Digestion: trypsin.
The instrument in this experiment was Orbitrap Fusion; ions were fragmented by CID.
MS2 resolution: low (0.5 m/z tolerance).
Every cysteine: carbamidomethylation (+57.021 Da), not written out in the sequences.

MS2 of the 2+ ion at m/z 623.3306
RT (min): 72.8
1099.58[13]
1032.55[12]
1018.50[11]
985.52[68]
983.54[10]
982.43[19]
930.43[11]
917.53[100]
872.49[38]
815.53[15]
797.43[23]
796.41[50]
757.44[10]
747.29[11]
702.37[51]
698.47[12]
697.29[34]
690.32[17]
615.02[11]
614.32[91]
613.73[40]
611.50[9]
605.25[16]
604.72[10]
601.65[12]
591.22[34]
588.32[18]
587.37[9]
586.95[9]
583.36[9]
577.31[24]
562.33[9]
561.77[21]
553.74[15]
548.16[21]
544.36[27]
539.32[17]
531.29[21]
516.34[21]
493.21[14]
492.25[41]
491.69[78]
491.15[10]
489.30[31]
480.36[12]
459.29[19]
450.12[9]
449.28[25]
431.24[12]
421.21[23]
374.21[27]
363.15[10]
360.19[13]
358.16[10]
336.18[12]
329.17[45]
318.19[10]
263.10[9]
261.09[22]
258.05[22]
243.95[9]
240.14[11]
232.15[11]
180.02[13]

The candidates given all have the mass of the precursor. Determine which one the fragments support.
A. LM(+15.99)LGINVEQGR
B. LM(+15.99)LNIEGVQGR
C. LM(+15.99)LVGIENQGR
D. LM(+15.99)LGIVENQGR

Option A. Matched b and y fragment ions: 14 for A, 10 for B, 7 for C and 11 for D.

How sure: 99%
Fragment annotation: 232.15 = y(2)+, 261.09 = b(2)+, 360.19 = y(3)+, 374.21 = b(3)+, 431.24 = b(4)+, 489.30 = y(4)+, 516.34 = a(5)+, 544.36 = b(5)+, 588.32 = y(5)+, 614.32 = parent-H2O++, 702.37 = y(6)+, 757.44 = b(7)+, 815.53 = y(7)+, 872.49 = y(8)+, 985.52 = y(9)+